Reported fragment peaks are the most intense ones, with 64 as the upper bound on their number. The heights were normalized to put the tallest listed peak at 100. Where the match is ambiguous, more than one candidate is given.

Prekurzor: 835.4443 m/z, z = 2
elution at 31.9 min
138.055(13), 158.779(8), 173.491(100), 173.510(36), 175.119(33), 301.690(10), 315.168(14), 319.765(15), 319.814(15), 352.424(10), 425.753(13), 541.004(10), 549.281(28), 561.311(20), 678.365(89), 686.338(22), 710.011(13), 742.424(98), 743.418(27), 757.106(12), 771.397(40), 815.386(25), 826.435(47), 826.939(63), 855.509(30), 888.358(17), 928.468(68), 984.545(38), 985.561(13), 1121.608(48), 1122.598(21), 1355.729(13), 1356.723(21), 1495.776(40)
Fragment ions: 742.424: y7; 678.365: y12²⁺; 928.468: b8; 826.939: p-NH3²⁺; 1121.608: y10; 826.435: p-H2O²⁺; 1495.776: b14; 771.397: y14²⁺; 984.545: y9; 175.119: y1; 855.509: y8; 549.281: b5; 815.386: b7; 686.338: b6; 1356.723: y12 iso1; 561.311: y10²⁺; 315.168: b3; 1355.729: y12
Potential peptides:
* KGEPHHELPPGSTKR (0.99)
Mods: none
Formula: C72H116N24O22
Calculated monoisotopic mass: 1668.8696 Da
Mass error: +2.7 ppm
Matched intensity: 69%
Protein: Cellular tumor antigen p53 (TP53, P04637)
Residues: 292-306
Taxon: Homo sapiens
Measured neutral mass: 1668.874 Da

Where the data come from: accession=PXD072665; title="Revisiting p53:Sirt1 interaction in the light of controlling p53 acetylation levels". The sample originates from Homo sapiens. Sample details: material: recombinant acetylated p53 with Sirt1; genotype: p53 wild type (tetrameric), acetylated by p300; treatment: Sirt1 deacetylation with NAD+; time: 0 min after Sirt1 addition; extract: ArgC digest. Fragmentation was done with HCD.